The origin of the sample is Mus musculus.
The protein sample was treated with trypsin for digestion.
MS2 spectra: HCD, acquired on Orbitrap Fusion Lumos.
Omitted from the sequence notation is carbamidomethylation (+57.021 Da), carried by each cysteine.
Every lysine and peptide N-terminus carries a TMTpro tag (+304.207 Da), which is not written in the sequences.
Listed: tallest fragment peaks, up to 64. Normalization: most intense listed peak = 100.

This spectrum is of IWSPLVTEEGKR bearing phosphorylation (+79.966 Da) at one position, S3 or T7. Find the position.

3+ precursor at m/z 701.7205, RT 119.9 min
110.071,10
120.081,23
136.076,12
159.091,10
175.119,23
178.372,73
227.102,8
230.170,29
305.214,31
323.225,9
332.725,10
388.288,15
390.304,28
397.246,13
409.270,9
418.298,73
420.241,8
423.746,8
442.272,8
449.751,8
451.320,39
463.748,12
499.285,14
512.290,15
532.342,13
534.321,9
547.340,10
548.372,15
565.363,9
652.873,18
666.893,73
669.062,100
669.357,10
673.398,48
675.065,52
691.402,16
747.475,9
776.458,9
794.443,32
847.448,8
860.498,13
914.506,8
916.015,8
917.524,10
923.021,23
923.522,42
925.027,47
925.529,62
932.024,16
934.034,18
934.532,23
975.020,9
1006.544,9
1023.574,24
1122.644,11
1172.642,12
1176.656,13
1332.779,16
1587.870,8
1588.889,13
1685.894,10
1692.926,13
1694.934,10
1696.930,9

The modification is on S3: IWS[+79.9663]PLVTEEGKR. Judged by y9++ at 666.893, y6 at 1023.574 and y9 at 1332.779, the fit is to S3 and not to T7.

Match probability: 0.99
Identified fragments: W immonium 159.091; y1 175.119; intact tag 305.214; y3++ 332.725; a1 390.304; y4++ 397.246; b1 418.298; y6++ 512.290; y9++ 666.893; precursor-H3PO4+++ 669.062; b3-H3PO4 673.398; y4-NH3 776.458; y11-H3PO4++ 794.443; y6-NH3 1006.544; y6 1023.574; y7 1122.644; y9 1332.779; y11-H3PO4 1587.870